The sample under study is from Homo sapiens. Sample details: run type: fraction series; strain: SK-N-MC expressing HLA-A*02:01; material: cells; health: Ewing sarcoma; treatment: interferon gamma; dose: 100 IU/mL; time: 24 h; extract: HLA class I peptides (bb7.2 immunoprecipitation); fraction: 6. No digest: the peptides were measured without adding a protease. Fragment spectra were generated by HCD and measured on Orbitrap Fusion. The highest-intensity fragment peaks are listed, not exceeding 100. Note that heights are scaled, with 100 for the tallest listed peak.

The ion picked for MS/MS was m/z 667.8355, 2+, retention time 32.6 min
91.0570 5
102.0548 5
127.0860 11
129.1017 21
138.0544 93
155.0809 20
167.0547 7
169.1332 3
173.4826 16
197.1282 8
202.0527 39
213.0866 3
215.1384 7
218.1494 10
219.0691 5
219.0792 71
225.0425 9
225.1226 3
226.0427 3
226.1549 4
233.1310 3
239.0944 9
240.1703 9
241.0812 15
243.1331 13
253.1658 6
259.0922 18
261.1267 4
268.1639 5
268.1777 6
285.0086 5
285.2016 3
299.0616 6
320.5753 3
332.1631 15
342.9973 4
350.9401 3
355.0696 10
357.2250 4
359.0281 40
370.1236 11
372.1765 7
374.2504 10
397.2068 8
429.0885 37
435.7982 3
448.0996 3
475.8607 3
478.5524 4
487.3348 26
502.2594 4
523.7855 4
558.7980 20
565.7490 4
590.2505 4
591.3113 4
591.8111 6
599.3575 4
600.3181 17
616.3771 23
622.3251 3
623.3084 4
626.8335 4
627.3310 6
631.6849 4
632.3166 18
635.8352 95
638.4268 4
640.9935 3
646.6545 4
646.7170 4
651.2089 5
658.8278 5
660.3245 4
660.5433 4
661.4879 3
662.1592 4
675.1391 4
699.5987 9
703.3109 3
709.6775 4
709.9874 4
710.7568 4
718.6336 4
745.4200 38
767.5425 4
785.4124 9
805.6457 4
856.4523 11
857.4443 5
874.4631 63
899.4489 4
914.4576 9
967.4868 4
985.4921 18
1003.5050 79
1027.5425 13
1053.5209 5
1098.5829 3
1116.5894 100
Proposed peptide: AM(+15.99)LEEEELRKA (99%)
Modifications: oxidation on M2; Monoisotopic mass: 1333.6548 Da; Mass error: +1.3 ppm; Intensity explained: 58%; Cleavages seen: 10 of 10; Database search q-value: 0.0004; Order not fixed by the main ion series: none
Identified fragments: 102.0548 = imm. E, 155.0809 = b2-CH4SO, 215.1384 = LE-CO internal, 218.1494 = y2, 219.0792 = b2, 225.1226 = LE-H2O internal, 233.1310 = M(+15.99)L-CO internal, 241.0812 = EE-H2O internal, 243.1331 = LE internal, 259.0922 = EE internal, 261.1267 = M(+15.99)L internal, 268.1639 = b3-CH4SO, 285.2016 = RK internal, 332.1631 = b3, 357.2250 = y3-NH3, 372.1765 = LEE internal, 374.2504 = y3, 397.2068 = b4-CH4SO, 487.3348 = y4, 502.2594 = y8++, 558.7980 = y9++, 590.2505 = b5, 600.3181 = y10-CH4SO++, 616.3771 = y5, 623.3084 = b10++, 632.3166 = y10++, 635.8352 = p-CH4SO++, 658.8278 = p-H2O++, 745.4200 = y6, 856.4523 = y7-H2O, 874.4631 = y7, 985.4921 = y8-H2O, 1003.5050 = y8, 1053.5209 = b9-CH4SO, 1098.5829 = y9-H2O, 1116.5894 = y9